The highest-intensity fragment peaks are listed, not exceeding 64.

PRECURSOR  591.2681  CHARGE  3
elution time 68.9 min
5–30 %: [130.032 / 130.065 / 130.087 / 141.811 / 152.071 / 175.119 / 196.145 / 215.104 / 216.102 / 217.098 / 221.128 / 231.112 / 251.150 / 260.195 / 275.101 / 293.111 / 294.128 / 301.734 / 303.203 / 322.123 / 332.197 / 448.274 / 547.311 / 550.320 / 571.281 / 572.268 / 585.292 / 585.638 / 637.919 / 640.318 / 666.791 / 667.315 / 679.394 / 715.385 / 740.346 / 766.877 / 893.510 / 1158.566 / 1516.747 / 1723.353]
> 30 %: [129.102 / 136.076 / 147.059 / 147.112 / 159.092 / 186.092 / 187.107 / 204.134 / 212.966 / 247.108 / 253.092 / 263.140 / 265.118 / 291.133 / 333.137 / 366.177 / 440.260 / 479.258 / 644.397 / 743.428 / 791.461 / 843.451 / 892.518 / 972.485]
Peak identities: 147.112 = y1, 204.134 = y2, 303.203 = y3, 440.260 = y4, 715.385 = y6, 843.451 = y8, 972.485 = y9, 1158.566 = y10, 740.346 = y12++, 293.111 = b2, 129.102 = y1-H2O, 130.087 = y1-NH3, 187.107 = y2-NH3, 571.281 = y10-NH3++, 275.101 = b2-H2O, 265.118 = a2, 136.076 = imm. Y, 159.092 = imm. W
Match: EYFC(+71.04)WEGAFQHVGK
Certainty: high
Runners-up: none close
Mods: propionamide on C4
Formula: C83H110N20O22S
Monoisotopic mass: 1770.7824 Da
Bonds covered: 9 of 13
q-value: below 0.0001
Observed mass: 1770.782 Da

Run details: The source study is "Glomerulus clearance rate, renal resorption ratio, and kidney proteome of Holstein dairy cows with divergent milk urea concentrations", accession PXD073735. Sample source (organism): Bos taurus. The sample: strain: German Holstein; material: kidney cortex and medulla; medium: total mixed ration, 15% crude protein. For digestion, trypsin was used. These spectra were measured on Q Exactive HF.